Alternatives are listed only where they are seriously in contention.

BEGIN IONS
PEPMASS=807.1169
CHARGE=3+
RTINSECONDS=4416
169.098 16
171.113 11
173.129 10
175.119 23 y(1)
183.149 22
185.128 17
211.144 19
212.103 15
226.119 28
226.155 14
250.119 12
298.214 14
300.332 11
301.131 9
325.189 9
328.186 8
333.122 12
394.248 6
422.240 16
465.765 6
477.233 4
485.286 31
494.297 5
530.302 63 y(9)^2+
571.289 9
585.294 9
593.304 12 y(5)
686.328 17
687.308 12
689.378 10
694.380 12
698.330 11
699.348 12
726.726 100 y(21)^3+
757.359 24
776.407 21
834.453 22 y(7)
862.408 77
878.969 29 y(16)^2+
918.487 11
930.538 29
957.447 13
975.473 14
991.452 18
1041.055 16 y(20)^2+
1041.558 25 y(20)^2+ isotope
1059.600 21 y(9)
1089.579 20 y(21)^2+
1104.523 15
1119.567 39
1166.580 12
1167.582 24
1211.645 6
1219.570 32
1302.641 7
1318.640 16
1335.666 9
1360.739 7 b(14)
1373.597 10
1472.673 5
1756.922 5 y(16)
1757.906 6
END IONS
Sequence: KLPPGGIPGIDLSDPKQLAEFAR, 90%
Modifications: none | Molecular formula: C110H179N29O32 | Monoisotopic mass: 2418.3271 Da | Error: +0.7 ppm | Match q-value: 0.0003 | Organism: Mus musculus | Residues the ladder does not order: K1-L2, P4-I7, P8-D14, P15-K16, Q17-L18, A19-A22

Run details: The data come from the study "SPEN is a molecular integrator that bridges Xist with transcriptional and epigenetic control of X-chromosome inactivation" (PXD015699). The sample comes from Mus musculus. Experimental condition: material: nuclear extract; extract: GFP-trap immunoprecipitate. Digestion was done with trypsin. Instrument: Q Exactive HF-X; fragmentation: HCD.